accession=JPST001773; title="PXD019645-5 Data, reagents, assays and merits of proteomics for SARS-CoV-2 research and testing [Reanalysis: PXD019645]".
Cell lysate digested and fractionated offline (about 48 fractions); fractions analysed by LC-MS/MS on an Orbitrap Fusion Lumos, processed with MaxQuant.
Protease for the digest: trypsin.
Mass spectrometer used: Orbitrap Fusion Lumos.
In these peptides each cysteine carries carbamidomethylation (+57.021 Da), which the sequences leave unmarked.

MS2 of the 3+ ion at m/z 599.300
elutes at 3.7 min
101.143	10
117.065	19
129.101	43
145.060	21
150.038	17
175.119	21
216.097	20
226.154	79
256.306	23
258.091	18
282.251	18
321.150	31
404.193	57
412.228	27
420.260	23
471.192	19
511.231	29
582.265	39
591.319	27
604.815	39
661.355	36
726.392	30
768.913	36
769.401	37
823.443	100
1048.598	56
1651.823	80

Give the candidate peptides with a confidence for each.
GSDSQLCPKPPPKPCK
P(correct): 0.99

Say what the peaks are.
404.193 is y3+, 726.392 is y6+, 823.443 is y7+, 412.228 is y7++, 1048.598 is y9+, 604.815 is y10++, 661.355 is y11++, 768.913 is y13++, 1651.823 is y14+, 145.060 is b2+, 129.101 is y1-H2O+, 117.065 is a2+, 216.097 is internal SQ, 226.154 is internal PK, 258.091 is internal CP, 420.260 is internal PKPP

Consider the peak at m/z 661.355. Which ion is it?
m/z 661.355 is y11++: the last 11 residues (LCPKPPPKPCK), charge 2+.